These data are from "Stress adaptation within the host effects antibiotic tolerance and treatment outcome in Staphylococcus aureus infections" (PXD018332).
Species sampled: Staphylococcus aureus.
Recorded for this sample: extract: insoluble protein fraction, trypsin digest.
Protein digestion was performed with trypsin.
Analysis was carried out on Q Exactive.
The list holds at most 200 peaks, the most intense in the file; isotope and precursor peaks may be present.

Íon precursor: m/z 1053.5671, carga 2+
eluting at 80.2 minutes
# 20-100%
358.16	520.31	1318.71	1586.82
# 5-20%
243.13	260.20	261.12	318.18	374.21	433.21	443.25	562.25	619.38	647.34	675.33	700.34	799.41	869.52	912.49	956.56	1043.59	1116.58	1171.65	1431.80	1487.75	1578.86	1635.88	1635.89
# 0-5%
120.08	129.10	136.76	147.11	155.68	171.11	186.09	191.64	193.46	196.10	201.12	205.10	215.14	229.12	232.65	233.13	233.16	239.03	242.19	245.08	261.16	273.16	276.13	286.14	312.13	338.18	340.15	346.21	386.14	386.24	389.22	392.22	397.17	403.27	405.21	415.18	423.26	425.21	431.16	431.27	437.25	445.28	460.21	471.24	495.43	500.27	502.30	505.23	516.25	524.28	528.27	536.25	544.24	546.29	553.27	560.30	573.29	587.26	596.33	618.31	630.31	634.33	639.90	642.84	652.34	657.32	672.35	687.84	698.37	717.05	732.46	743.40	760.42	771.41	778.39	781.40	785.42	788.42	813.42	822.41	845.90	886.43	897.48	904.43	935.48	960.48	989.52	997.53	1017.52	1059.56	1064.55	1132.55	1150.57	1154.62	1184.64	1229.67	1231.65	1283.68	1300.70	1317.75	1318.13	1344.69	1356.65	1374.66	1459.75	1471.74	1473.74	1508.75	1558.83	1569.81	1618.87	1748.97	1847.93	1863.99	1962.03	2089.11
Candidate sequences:
* LEDIGFIFQSSHLVPYLK - very strong
Modified residues: none | Theoretical neutral mass: 2105.1197 Da | Bond coverage: 16 of 17 | Organism: Staphylococcus aureus | Measured neutral mass: 2105.120 Da | Order not shown by the fragments: L1-E2
Ions assigned:
immonium F	120.08
y1-H2O	129.10
y1	147.11
internal IG	171.11
internal DI-CO	201.12
internal GF	205.10
a2	215.14
internal DI	229.12
internal PY-CO	233.13
internal FI-CO	233.16
y2-H2O	242.19
b2	243.13
internal ED	245.08
y2	260.20
internal PY	261.12
internal FI	261.16
internal FQ	276.13
internal DIG	286.14
internal SSH	312.13
internal IGF	318.18
internal SHL	338.18
b3-H2O	340.15
b3	358.16
internal PYL	374.21
internal IFQ	389.22
internal EDIG	415.18
y3	423.26
internal SSHL	425.21
internal IGFI	431.27
internal DIGF	433.21
internal SHLV	437.25
a4	443.25
b4	471.24
a5	500.27
y4-H2O	502.30
y4	520.31
b5	528.27
y5	619.38
a6	647.34
b6-H2O	657.32
b6	675.33
b12^2	687.84
y6	732.46
a7	760.42
b7	788.42
y7	869.52
b8	935.48
y8	956.56
y9	1043.59
b10	1150.57
y10-NH3	1154.62
y10	1171.65
y11-H2O	1300.70
y11	1318.71
b12-H2O	1356.65
b12	1374.66
y12	1431.80
a13	1459.75
b13	1487.75
a14	1558.83
y13	1578.86
b14	1586.82
y14-NH3	1618.87
y14	1635.89
y15	1748.97
y16	1863.99